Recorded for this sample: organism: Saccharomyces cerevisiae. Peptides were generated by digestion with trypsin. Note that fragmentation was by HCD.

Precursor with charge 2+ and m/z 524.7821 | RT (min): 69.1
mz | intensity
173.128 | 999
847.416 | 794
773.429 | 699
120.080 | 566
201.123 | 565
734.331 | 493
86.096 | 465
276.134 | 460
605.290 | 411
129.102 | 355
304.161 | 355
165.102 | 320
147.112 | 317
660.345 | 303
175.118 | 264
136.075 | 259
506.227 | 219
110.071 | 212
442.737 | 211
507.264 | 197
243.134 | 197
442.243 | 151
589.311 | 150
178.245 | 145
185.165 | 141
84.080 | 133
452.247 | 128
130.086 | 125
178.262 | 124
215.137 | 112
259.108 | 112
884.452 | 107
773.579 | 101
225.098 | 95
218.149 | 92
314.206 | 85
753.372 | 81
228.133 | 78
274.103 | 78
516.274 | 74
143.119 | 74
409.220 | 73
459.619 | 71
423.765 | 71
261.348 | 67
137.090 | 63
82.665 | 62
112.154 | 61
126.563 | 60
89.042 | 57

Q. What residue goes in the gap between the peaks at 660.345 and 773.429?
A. The gap amounts to 113.084; the matching residue is leucine or isoleucine (L/I) at residue mass 113.084.

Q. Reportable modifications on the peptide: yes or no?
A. No, none.

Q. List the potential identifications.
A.
1) FQLAHSFAK, confident, 99%

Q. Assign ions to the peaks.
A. y1 (147.112); y2 (218.149); y4 (452.247); y5 (589.311); y6 (660.345); y7 (773.429); b2 (276.134); y1-H2O (129.102); y1-NH3 (130.086); y2-NH3 (201.123); y8-NH3²⁺ (442.737); b2-NH3 (259.108); b4-H2O (442.243); int(HS) (225.098); int(LAHS) (409.220); imm K-NH3 (84.080); imm L/I (86.096); imm H (110.071); imm F (120.080)

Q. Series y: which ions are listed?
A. y1, y2, y4, y5, y6 and y7.